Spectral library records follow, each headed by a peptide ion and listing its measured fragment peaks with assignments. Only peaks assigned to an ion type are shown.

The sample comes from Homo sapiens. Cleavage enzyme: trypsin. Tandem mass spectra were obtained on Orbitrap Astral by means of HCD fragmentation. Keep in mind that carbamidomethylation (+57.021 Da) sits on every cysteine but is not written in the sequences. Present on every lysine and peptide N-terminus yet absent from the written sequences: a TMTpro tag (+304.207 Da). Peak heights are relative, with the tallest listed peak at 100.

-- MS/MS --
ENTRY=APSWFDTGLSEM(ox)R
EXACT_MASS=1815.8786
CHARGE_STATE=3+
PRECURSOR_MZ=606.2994
|No.|ProductMz|norm. int.|Annotation|
|---|---|---|---|
|1|120.0807|100|imm. F|
|2|158.0922|5|y1-NH3|
|3|159.0764|3|int TG|
|4|159.0914|80|imm. W|
|5|175.1189|10|y1|
|6|189.0865|4|int DT-CO|
|7|199.0709|4|int DT-H2O|
|8|217.0829|8|int DT|
|9|256.0923|4|int DTG-H2O|
|10|258.1554|16|y2-CH4SO|
|11|263.1023|10|int FD|
|12|274.1037|4|int DTG|
|13|305.2145|7|intact tag|
|14|322.1537|4|y2|
|15|348.2556|14|a1|
|16|376.2509|86|b1|
|17|387.1974|5|y3-CH4SO|
|18|451.1974|5|y3|
|19|473.3018|5|b2|
|20|474.2298|26|y4-CH4SO|
|21|532.3426|13|a3|
|22|538.2284|19|y4|
|23|542.3250|22|b3-H2O|
|24|560.3356|61|b3|
|25|587.3152|9|y5-CH4SO|
|26|644.3359|36|y6-CH4SO|
|27|651.3118|9|y5|
|28|708.3328|17|y6|
|29|718.4208|21|a4|
|30|728.4057|10|b4-H2O|
|31|745.3835|26|y7-CH4SO|
|32|746.4163|33|b4|
|33|809.3841|6|y7|
|34|860.4094|34|y8-CH4SO|
|35|893.4802|3|b5|
|36|906.4009|3|y8-H2O|
|37|924.4053|11|y8|
|38|1007.4763|8|y9-CH4SO|
|39|1008.5035|6|b6|
|40|1071.4794|4|y9|
Probability correct: 0.99

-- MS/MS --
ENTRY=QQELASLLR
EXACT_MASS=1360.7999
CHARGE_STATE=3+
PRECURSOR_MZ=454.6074
|No.|ProductMz|norm. int.|Annotation|
|---|---|---|---|
|1|175.1190|35|y1|
|2|258.1073|12|int QE|
|3|305.2132|33|intact tag|
|4|401.2864|18|y3|
|5|405.2767|18|a1|
|6|433.2744|76|b1|
|7|488.3202|64|y4|
|8|533.3347|12|a2|
|9|541.3486|8|y5-H2O|
|10|559.3589|100|y5|
|11|561.3320|28|b2|
|12|655.4138|6|y6-NH3|
|13|662.3802|10|a3|
|14|672.4420|53|y6|
|15|690.3703|35|b3|
|16|783.4680|10|y7-H2O|
|17|801.4765|10|y7|
Probability correct: 0.99